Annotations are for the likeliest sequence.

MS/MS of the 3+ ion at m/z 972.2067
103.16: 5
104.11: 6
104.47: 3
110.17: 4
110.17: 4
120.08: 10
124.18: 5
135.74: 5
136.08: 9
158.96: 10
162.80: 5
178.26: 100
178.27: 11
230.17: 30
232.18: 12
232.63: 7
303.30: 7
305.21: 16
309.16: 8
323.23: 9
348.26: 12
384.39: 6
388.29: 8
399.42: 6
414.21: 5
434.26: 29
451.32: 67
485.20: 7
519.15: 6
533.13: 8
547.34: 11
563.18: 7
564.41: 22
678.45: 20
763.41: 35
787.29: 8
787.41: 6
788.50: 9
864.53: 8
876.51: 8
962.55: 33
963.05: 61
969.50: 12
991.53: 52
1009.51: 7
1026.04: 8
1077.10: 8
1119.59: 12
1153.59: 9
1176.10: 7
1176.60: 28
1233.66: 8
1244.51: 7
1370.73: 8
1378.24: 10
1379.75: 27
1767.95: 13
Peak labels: 451.32 [y1]; 963.05 [y13++ isotope]; 991.53 [b6]; 763.41 [b4]; 962.55 [y13++]; 434.26 [b1]; 564.41 [y2]; 678.45 [y3]; 305.21 [whole tag]; 969.50 [b14++]; 547.34 [b2]; 136.08 [immonium Y]; 1026.04 [b15++]; 876.51 [b5]; 864.53 [y4]; 1176.10 [b17++]; 414.21 [int(LWN)]
Sequence: [TMTpro]-ELTDLDYRPIAMQSLWNIK[TMTpro], 99%
Mods: a TMTpro tag on the N-terminus and a TMTpro tag on K19
Elemental formula: C120[13C]14H214N28[15N]4O37S
Precursor mass error: +2.2 ppm
Cleavages seen: 10 of 18
Protein match: Phosphatidylinositol 3,4,5-trisphosphate 5-phosphatase 2 (Inppl1, Q6P549)
Organism: Mus musculus
Order not shown by the fragments: T3-D4, Y7-S14

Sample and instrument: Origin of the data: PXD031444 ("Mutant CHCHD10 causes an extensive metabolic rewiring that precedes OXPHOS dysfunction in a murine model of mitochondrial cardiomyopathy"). The biological material was derived from Mus musculus. Sample details: material: heart. Cleaved with trypsin. The fragmentation method was HCD, and the measurements were made on Orbitrap Fusion Lumos.